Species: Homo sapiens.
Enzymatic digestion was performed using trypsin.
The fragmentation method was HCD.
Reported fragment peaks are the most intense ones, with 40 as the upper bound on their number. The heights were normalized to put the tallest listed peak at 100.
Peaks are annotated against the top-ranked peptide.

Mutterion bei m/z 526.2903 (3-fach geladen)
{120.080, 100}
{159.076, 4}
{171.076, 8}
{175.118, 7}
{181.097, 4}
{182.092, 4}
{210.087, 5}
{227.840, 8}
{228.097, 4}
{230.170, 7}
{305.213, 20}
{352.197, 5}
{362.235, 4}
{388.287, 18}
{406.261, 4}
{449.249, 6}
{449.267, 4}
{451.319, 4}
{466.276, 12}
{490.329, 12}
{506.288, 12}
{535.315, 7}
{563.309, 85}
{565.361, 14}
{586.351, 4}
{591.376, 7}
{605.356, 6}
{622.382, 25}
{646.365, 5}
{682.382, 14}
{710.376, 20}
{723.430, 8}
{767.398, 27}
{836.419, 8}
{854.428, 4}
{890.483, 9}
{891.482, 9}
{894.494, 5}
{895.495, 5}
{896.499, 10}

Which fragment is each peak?
565.361 = y2, 622.382 = y3, 723.430 = y4, 362.235 = b1, 449.267 = b2, 506.288 = b3, 563.309 = b4, 710.376 = b5, 767.398 = b6, 854.428 = b7, 605.356 = y3-NH3, 836.419 = b7-H2O, 535.315 = a4, 682.382 = a5, 159.076 = internal-TG, 490.329 = internal-GK[TMTpro], 591.376 = internal-TGK[TMTpro], 120.080 = imm. F, 305.213 = tag ion

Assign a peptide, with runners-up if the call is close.
[TMTpro]-GSGGFGSTGK[TMTpro]N
Assignment confidence: confident, 99%

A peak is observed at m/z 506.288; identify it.
The ion b3 gives the peak at m/z 506.288; it corresponds to the first 3 residues (GSG), charge 1+.

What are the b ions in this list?
b1, b2, b3, b4, b5, b6 and b7.

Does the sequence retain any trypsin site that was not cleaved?
Number missed: 1, directly after K10.

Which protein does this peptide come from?
Deoxyuridine 5'-triphosphate nucleotidohydrolase, mitochondrial (DUT, P33316), residues 242 to 252.